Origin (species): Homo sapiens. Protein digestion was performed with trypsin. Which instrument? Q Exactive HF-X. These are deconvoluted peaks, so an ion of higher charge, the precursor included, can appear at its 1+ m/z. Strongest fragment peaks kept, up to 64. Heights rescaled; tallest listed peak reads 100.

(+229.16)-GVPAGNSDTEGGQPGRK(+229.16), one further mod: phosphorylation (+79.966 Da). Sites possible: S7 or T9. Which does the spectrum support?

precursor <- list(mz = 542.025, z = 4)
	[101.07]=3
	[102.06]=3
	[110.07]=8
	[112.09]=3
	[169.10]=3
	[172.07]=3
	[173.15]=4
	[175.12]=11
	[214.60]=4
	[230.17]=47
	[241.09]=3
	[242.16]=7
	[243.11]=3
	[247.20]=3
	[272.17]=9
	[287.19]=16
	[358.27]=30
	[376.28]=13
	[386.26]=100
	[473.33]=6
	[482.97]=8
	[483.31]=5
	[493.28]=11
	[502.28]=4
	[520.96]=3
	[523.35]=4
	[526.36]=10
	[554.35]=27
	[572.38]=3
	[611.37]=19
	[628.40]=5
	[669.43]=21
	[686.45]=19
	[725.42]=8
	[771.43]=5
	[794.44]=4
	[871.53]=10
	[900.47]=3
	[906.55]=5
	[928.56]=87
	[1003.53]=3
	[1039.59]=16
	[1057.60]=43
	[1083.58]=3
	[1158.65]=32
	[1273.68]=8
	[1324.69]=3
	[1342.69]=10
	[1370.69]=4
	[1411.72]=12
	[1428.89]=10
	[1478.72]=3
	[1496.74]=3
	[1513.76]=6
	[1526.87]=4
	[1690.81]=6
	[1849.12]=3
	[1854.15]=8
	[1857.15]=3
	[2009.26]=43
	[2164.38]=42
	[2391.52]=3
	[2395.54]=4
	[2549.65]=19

Evidence: y9 at 1158.65 and y10 at 1273.68. Fits S7. Does not fit T9. Assigned site S7: (+229.16)-GVPAGNS(+79.97)DTEGGQPGRK(+229.16).

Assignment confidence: 98%
Peaks accounted for:
ion	m/z
immonium Q	101.07
immonium E	102.06
immonium R-NH3	112.09
int PA	169.10
int GN	172.07
whole tag	230.17
int AGN	243.11
y5+++	272.17
b1	287.19
a2	358.27
y1	376.28
b2	386.26
b3	483.31
a4	526.36
b4	554.35
y3-NH3	572.38
b5	611.37
y4-NH3	669.43
y4	686.45
b6	725.42
b7-H3PO4	794.44
y6	871.53
y7	928.56
y8-H2O	1039.59
y8	1057.60
y9	1158.65
y10	1273.68
y11-H3PO4	1342.69
b14-H3PO4	1478.72
y13-H3PO4	1513.76